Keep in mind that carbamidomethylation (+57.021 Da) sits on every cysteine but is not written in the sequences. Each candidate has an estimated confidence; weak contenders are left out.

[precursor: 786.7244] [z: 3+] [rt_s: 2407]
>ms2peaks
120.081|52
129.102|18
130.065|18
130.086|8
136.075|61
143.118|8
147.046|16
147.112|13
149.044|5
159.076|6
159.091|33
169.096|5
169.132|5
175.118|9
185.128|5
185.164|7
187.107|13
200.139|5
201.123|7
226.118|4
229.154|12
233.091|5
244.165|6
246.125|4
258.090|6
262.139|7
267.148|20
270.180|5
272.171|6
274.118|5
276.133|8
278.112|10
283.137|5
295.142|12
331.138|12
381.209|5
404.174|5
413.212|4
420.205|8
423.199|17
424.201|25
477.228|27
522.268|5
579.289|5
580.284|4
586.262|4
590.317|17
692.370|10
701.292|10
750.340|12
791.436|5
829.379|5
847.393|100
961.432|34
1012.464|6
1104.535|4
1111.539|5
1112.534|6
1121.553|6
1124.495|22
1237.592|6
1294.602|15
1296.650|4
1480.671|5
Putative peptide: FFQVGLVSWGLYNPCLGSADK
Conf.: 99%
Mods: only the fixed ones | Formula: C110H160N26O30S | Theoretical neutral mass: 2357.1514 Da | Matched intensity: 77%
Identified fragments:
847.39 → y8
136.08 → immonium Y
120.08 → immonium F
961.43 → y9
159.09 → immonium W
477.23 → y5
424.20 → y8++
1124.50 → y10
267.15 → a2
129.10 → y1-H2O
423.20 → b3
590.32 → y6
1294.60 → y12
187.11 → VS internal
147.11 → y1
331.14 → SWG internal
295.14 → b2
750.34 → y7
692.37 → b6
278.11 → YN internal
420.21 → y4
276.13 → FQ internal
130.09 → y1-NH3
262.14 → y2
258.09 → PC internal
159.08 → SA internal
1237.59 → y11
829.38 → y8-H2O
522.27 → b4
791.44 → b7
274.12 → SW internal
169.10 → VS-H2O internal
270.18 → VGL internal
1480.67 → y13
579.29 → b5
586.26 → PCLGSA internal
1104.54 → b10-NH3

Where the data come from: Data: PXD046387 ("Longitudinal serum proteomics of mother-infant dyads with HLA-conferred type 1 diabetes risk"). The sample comes from Homo sapiens. Recorded for this sample: material: cord blood serum; clinical group: HLA-conferred type 1 diabetes risk; time: birth. enzyme=trypsin. MS instrument: Q Exactive HF | fragmentation: HCD.